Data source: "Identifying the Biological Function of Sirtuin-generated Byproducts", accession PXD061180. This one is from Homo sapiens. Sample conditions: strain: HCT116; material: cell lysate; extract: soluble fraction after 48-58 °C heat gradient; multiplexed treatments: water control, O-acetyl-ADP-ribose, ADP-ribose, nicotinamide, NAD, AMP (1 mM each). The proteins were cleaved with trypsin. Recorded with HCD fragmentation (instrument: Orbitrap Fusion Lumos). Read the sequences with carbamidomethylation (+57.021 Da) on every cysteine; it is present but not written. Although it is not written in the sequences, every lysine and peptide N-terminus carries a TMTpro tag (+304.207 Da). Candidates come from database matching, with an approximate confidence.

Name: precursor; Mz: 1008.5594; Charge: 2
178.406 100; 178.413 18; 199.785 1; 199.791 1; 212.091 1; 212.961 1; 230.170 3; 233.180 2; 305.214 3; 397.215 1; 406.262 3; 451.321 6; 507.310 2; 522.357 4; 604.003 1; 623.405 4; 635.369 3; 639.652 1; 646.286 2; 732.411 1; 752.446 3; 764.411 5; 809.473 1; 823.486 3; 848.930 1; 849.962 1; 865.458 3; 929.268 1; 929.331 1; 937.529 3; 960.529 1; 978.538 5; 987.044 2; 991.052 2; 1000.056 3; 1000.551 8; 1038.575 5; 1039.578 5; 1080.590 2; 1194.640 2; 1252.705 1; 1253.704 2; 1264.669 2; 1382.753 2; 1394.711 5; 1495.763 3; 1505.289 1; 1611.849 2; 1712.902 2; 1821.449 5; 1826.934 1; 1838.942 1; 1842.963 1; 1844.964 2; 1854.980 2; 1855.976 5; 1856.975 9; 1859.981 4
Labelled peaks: 305.214 (whole tag) | 406.262 (b1) | 451.321 (y1) | 507.310 (b2) | 522.357 (y2) | 623.405 (y3) | 635.369 (b3) | 752.446 (y4) | 764.411 (b4) | 823.486 (y5) | 865.458 (b5) | 937.529 (y6) | 960.529 (b6-H2O) | 978.538 (b6) | 1038.575 (y7) | 1039.578 (y7 isotope) | 1252.705 (y9) | 1253.704 (y9 isotope) | 1264.669 (b9)
Possible identities:
1) TTQETITNAETAK	0.99
PTMs: only the fixed ones; Calculated monoisotopic mass: 2015.1032 Da; Precursor error: +0.5 ppm; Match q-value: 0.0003; Source protein: Glucose-6-phosphate isomerase (GPI, P06744); Location: 214-226